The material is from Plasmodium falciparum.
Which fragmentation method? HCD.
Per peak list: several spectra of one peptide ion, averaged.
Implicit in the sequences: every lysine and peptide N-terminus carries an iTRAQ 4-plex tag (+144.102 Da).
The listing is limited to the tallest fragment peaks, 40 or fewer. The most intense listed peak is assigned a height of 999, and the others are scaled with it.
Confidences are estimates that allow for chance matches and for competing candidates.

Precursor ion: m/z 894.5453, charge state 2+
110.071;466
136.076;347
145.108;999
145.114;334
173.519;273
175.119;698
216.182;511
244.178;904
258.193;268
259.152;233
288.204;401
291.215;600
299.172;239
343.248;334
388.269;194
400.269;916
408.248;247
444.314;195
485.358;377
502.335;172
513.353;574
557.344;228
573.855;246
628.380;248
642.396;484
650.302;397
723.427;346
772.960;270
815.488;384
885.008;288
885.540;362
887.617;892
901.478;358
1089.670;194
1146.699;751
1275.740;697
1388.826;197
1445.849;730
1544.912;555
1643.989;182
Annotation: 175.119 (y1 +R), 288.204 (y2 +L), 502.335 (y4 +TI), 887.617 (y6 +KL), 1089.670 (y8 +SD), 1146.699 (y9 +G), 573.855 (y9++), 1275.740 (y10 +E), 1388.826 (y11 +L), 1445.849 (y12 +G), 723.427 (y12++), 1544.912 (y13 +V), 772.960 (y13++), 244.178 (b1 +V), 343.248 (b2 +V), 400.269 (b3 +G), 513.353 (b4 +L), 642.396 (b5 +E), 901.478 (b8 +GSD), 216.182 (a1), 485.358 (a4), 885.540 (prec-H2O++), 145.108 (tag ion)
Proposed peptides:
1. VVGLEGSDKLTILR [secure, 99%]
Mods: only the fixed ones; Elemental formula: C74[13C]6H142N20[15N]2O23; Order not fixed by the main ion series: S7-D8, K9-L10, T11-I12